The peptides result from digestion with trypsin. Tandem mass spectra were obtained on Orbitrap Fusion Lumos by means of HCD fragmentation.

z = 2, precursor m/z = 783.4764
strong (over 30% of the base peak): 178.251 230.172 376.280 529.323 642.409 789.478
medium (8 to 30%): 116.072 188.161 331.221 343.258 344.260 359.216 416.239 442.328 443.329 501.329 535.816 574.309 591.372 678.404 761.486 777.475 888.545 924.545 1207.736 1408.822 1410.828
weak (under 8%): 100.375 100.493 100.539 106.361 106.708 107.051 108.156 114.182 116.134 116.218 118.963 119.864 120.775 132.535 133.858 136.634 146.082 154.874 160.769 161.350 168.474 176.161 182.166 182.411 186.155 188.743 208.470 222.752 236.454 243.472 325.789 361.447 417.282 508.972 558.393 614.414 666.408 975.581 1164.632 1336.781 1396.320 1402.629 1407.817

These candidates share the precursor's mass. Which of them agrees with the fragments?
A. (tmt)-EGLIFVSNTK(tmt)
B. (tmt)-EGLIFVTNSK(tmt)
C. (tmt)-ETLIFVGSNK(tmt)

A

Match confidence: 99%
Ion assignments: tag ion at 230.172; a1 at 331.221; b1 at 359.216; y1 at 376.280; b2 at 416.239; a3 at 501.329; b3 at 529.323; y3 at 591.372; a4 at 614.414; b4 at 642.409; y4 at 678.404; a5 at 761.486; y5 at 777.475; b5 at 789.478; b6 at 888.545; y6 at 924.545; b7 at 975.581; y9 at 1207.736